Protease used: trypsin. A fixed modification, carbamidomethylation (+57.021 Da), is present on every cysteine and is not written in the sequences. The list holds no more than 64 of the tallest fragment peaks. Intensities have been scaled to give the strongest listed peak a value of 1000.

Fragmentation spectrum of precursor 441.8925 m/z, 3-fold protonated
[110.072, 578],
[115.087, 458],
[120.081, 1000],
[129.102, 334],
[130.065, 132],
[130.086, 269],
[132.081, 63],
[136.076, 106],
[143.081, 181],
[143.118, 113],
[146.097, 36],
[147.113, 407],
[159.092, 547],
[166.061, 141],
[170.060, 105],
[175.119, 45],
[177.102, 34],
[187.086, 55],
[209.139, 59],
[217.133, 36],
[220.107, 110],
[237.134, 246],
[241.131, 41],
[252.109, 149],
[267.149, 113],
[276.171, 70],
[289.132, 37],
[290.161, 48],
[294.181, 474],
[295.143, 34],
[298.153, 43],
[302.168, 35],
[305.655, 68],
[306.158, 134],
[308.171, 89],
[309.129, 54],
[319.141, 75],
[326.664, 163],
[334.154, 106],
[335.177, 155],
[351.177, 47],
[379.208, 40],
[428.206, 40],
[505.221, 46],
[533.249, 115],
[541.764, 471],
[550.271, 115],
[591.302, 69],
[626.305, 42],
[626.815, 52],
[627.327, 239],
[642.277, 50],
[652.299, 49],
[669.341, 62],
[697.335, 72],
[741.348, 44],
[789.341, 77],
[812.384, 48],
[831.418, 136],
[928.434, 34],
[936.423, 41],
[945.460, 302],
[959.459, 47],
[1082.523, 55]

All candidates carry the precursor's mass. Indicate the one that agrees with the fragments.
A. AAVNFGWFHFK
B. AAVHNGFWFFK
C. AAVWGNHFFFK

AAVHNGFWFFK, candidate B. Matched b and y ions per candidate: 7 for A, 13 for B and 7 for C.

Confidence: secure, 99%
Peak assignments: 120.081 = Imm-F, 110.072 = Imm-H, 159.092 = Imm-W, 294.181 = y2, 541.764 = y8 2+, 115.087 = a2, 147.113 = y1, 129.102 = y1-H2O, 945.460 = y7, 130.086 = y1-NH3, 237.134 = internal VH, 627.327 = y4, 143.081 = b2, 252.109 = internal HN, 831.418 = y6, 306.158 = internal FW-CO, 550.271 = b6, 533.249 = b6-NH3, 267.149 = internal FF-CO, 334.154 = internal FW, 308.171 = internal AVH, 319.141 = internal NGF, 697.335 = b7, 276.171 = y2-H2O, 591.302 = y9 2+, 305.655 = y4-NH3 2+, 209.139 = internal VH-CO, 1082.523 = y8, 309.129 = internal HNG, 626.815 = y10 2+, 351.177 = internal VHN, 505.221 = internal NGFW, 379.208 = b4, 928.434 = y7-NH3, 295.143 = internal FF